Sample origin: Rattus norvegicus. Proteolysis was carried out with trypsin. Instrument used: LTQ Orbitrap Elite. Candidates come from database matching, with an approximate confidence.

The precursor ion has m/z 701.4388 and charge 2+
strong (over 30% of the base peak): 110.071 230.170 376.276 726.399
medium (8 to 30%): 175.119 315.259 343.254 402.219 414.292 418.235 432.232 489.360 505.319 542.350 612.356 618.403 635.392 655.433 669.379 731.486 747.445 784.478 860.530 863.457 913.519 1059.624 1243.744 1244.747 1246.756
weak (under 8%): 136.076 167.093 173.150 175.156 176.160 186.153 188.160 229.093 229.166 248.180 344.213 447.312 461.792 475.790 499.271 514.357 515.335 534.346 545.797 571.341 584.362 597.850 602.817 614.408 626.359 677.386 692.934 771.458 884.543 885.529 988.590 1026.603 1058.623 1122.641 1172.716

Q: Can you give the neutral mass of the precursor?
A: Neutral mass: 1400.863 Da; formula: (m/z − 1.00728) × 2.

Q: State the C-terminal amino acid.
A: Lysine (K)

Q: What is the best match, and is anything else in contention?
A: (tmt)-IAQLEEIK(tmt) (99%)

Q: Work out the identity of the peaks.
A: tag ion (230.170), a1 (315.259), b1 (343.254), y1 (376.276), b2 (414.292), y2 (489.360), a3 (514.357), b3 (542.350), y3 (618.403), b4 (655.433), y4 (747.445), b5 (784.478), y5 (860.530), a6 (885.529), b6 (913.519), y6 (988.590), b7 (1026.603), y7 (1059.624)

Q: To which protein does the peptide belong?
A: ATP synthase peripheral stalk subunit b, mitochondrial (Atp5pb, P19511), residues 132 to 139.

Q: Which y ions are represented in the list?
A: y1, y2, y3, y4, y5, y6 and y7.

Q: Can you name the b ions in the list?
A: b1, b2, b3, b4, b5, b6 and b7.